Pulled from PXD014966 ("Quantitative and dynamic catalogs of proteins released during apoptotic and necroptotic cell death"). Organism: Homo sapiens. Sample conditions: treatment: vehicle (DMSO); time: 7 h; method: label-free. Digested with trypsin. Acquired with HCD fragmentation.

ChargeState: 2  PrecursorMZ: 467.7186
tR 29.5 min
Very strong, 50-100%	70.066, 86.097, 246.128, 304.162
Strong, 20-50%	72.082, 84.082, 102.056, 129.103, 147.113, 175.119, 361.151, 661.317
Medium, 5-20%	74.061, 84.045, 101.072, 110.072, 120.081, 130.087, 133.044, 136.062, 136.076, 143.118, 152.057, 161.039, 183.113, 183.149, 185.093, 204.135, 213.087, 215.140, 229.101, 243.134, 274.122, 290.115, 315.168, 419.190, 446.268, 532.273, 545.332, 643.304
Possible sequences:
  C(cam)IELDER: 99%
Modified residues: carbamidomethylation on C1
Calculated mass: 933.4226 Da
Share of listed intensity explained: 49%
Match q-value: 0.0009
Species: Homo sapiens
Observed mass: 933.423 Da
Order taken from the database: C1-I2
Assigned peaks: 84.045 imm(E-H2O), 86.097 imm(L/I), 102.056 imm(E), 133.044 a1, 175.119 y1, 215.140 int IE-CO, 243.134 int IE, 246.128 a2, 274.122 b2, 304.162 y2, 419.190 y3, 532.273 y4, 643.304 y5-H2O, 661.317 y5